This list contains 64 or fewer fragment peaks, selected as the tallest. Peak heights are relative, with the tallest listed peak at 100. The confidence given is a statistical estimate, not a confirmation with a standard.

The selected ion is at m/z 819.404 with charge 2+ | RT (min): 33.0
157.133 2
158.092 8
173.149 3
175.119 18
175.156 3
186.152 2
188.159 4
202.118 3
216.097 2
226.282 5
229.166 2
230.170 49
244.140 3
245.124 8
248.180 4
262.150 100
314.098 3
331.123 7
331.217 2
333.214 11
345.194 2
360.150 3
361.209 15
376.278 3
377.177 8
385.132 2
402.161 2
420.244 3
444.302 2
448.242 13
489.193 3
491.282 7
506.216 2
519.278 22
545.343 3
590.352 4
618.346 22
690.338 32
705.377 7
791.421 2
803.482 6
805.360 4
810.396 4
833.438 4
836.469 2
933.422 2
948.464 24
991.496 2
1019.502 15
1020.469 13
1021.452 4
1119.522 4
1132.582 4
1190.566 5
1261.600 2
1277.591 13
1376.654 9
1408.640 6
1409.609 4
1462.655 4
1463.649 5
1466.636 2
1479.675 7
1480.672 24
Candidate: [TMT6plex]-MSAVSQDAIEDSR (near certain, 99%)
Modifications: a TMT 6/10/11-plex tag on the N-terminus
Calculated monoisotopic mass: 1636.7929 Da
Bonds covered: 12 of 12
Protein: Ubiquitin carboxyl-terminal hydrolase 36 (USP36, Q9P275)
Protein's organism: Homo sapiens
Measured neutral mass: 1636.793 Da
Residues whose order the peaks leave open: none
What each peak is:
262.150,y2+
230.170,whole tag
690.338,y6+
948.464,b7+
519.278,b3+
618.346,b4+
175.119,y1+
361.209,b1+
1019.502,b8+
448.242,b2+
1277.591,y12+
333.214,a1+
1376.654,b11+
158.092,y1-NH3+
245.124,y2-NH3+
377.177,y3+
491.282,a3+
705.377,b5+
331.123,internal-SQD
1190.566,y11+
810.396,precursor-H2O++
1119.522,y10+
833.438,b6+
590.352,a4+
1132.582,b9+
805.360,y7+
420.244,a2+
360.150,y3-NH3+
244.140,y2-H2O+
489.193,y4-NH3+
402.161,internal-SQDA
506.216,y4+
933.422,y8+
216.097,internal-SQ

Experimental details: In terms of species, the sample is from Homo sapiens. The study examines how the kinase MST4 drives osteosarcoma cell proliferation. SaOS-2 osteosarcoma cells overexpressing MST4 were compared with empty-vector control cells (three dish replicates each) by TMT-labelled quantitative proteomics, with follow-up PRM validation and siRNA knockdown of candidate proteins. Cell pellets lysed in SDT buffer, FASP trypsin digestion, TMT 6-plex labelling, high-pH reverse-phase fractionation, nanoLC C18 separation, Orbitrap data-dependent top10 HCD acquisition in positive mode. Recorded for this sample: strain: SaOS-2; material: osteosarcoma cells; tmt mix: MST4 overexpression and empty vector control, three replicates each. The proteins had been digested by trypsin. Fragmentation was carried out by HCD, with Orbitrap Fusion as the instrument.